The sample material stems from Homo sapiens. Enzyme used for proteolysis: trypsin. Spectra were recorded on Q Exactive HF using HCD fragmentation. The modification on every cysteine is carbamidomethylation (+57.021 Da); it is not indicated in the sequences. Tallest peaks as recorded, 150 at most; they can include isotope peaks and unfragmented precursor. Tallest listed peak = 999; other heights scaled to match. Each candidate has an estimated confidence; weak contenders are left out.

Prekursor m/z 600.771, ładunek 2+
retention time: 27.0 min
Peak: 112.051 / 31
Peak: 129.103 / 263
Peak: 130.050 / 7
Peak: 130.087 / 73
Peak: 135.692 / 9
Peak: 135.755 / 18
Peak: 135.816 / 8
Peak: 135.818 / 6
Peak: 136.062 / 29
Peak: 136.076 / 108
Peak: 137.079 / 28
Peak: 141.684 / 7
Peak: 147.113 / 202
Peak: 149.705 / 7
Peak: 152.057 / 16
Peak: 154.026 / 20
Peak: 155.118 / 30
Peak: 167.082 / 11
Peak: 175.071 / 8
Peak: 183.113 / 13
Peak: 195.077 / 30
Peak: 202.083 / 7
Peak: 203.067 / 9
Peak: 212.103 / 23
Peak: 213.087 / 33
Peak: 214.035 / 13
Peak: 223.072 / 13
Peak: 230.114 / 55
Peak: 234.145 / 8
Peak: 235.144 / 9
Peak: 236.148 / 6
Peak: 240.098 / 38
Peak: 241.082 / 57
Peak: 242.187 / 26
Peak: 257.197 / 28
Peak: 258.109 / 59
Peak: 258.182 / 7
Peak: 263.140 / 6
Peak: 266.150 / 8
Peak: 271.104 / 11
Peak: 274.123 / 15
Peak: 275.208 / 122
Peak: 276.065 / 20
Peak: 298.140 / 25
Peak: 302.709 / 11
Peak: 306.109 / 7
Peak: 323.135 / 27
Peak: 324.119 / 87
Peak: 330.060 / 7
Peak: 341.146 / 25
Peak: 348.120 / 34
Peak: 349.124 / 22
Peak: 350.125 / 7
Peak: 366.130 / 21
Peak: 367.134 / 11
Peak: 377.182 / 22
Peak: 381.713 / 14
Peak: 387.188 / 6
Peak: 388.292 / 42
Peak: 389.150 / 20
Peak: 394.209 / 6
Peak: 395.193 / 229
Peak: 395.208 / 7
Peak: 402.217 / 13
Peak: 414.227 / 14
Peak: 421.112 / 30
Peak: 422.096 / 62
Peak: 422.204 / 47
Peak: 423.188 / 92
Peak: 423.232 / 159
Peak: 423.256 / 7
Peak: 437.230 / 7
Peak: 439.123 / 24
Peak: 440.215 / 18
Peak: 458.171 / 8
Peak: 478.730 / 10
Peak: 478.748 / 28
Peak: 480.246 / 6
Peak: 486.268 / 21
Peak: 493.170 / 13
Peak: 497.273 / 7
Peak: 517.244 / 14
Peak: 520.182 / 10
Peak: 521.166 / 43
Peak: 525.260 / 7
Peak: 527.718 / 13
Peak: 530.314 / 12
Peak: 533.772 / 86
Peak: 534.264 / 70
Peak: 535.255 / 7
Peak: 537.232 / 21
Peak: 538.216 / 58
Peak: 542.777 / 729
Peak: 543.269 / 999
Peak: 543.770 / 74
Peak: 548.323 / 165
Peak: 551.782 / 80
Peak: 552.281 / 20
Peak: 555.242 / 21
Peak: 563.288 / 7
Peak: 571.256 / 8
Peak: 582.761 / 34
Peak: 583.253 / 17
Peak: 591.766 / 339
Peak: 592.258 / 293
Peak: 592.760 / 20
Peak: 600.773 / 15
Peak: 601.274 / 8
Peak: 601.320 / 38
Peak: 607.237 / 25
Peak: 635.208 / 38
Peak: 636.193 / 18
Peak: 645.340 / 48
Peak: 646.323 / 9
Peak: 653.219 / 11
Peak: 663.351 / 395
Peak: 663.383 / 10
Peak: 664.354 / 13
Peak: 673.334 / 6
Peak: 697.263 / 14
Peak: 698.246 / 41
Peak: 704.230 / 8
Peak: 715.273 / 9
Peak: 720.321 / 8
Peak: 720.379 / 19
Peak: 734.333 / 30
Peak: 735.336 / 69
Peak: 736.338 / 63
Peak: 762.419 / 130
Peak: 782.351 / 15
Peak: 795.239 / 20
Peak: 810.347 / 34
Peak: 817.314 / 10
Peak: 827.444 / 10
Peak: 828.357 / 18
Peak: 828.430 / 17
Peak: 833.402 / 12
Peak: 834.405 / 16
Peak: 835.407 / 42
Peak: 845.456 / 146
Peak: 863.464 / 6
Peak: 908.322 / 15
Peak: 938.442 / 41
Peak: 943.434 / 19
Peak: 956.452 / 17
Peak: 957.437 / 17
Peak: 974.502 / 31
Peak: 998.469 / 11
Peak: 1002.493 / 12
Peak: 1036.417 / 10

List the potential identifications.
- QET(+79.97)VDCLKK | confident, 99%

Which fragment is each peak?
y1-H2O+ 129.103
y1-NH3+ 130.087
y1+ 147.113
a2+ 230.114
b2-H2O+ 240.098
b2-NH3+ 241.082
internal LK 242.187
y2-H2O+ 257.197
b2+ 258.109
y2-NH3+ 258.182
y4-NH3++ 266.150
internal CL 274.123
y2+ 275.208
internal DC 276.065
b3-H3PO4+ 341.146
y6++ 381.713
y3+ 388.292
internal DCL 389.150
internal CLK 402.217
b3-H2O+ 421.112
b3-NH3+ 422.096
y7-H3PO4++ 423.232
b3+ 439.123
b4-H3PO4+ 440.215
b8-H3PO4++ 478.730
internal DCLK 517.244
b4-H2O+ 520.182
b4-NH3+ 521.166
b8++ 527.718
y4-H2O+ 530.314
y4+ 548.323
precursor-H3PO4++ 551.782
precursor-H3PO4++ iso1 552.281
b5-H3PO4+ 555.242
precursor-H2O++ 591.766
precursor-NH3++ 592.258
precursor-NH3++ iso1 592.760
precursor++ 600.773
precursor++ iso1 601.274
b5-H2O+ 635.208
b5-NH3+ 636.193
y5-H2O+ 645.340
y5-NH3+ 646.323
b5+ 653.219
y5+ 663.351
y5+ iso1 664.354
b6-H3PO4+ 715.273
y6+ 762.419
b6-H2O+ 795.239
b7-H3PO4+ 828.357
y7-H3PO4+ 845.456
b7-H2O+ 908.322
y7+ 943.434
b8-H3PO4+ 956.452
y8-H3PO4+ 974.502
b8-H2O+ 1036.417

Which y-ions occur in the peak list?
y1, y2, y3, y4, y5, y6 and y7.